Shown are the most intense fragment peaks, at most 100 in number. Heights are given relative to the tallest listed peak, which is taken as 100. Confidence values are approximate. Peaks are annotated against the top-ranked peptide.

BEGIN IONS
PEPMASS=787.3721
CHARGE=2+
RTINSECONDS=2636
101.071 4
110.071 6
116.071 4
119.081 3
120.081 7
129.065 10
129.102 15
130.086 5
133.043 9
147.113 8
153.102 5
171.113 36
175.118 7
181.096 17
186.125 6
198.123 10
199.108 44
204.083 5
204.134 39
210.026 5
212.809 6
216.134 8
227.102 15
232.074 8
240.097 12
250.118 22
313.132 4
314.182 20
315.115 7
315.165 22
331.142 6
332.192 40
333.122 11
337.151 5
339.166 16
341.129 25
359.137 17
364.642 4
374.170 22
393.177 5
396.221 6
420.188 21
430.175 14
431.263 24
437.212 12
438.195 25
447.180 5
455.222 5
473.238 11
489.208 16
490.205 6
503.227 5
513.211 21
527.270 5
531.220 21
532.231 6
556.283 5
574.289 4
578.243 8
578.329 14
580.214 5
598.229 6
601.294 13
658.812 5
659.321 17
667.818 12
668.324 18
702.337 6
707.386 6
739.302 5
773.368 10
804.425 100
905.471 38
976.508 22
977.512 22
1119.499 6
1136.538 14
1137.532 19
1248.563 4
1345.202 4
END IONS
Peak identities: 147.11 -> y1 +K, 204.13 -> y2 +G, 332.19 -> y3 +Q, 431.26 -> y4 +V, 578.33 -> y5 +F, 804.43 -> y7 +PE, 905.47 -> y8 +T, 976.51 -> y9 +A, 1136.54 -> y10 +C[+57.0215], 667.82 -> y12++ +PT, 240.10 -> b2 +[-17.0265]-QQ, 337.15 -> b3 +P, 438.20 -> b4 +T, 598.23 -> b5 +C[+57.0215], 129.10 -> y1-H2O, 130.09 -> y1-NH3, 186.13 -> y2-H2O, 314.18 -> y3-H2O, 315.17 -> y3-NH3, 658.81 -> y12-H2O++, 420.19 -> b4-H2O, 580.21 -> b5-H2O, 171.11 -> internal PT-CO, 181.10 -> internal PT-H2O, 199.11 -> internal PT, 227.10 -> internal PE, 232.07 -> internal C[+57.0215]A, 333.12 -> internal TC[+57.0215]A, 341.13 -> internal PTC[+57.0215]-H2O, 359.14 -> internal PTC[+57.0215], 374.17 -> internal PEF, 430.18 -> internal PTC[+57.0215]A, 473.24 -> internal PEFV, 531.22 -> internal PTC[+57.0215]AT, 601.29 -> internal PEFVQ, 101.07 -> Q immonium, 120.08 -> F immonium, 133.04 -> C(cam) immonium, 668.32 -> y12++ iso1, 977.51 -> y9 iso1, 1137.53 -> y10 iso1
Best candidate: [-17.0265]-QQPTC[+57.0215]ATPEFVQGK - 99%
Elemental formula: C68H104N18O23S
Theoretical neutral mass: 1572.7242 Da
Intensity explained: 73%
Cleavages seen: 11 of 13
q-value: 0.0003
Neutral mass: 1572.730 Da

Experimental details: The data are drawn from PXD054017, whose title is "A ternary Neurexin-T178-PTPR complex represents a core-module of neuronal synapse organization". Species listed for the study: Mus musculus and Rattus norvegicus. Proteolysis: trypsin.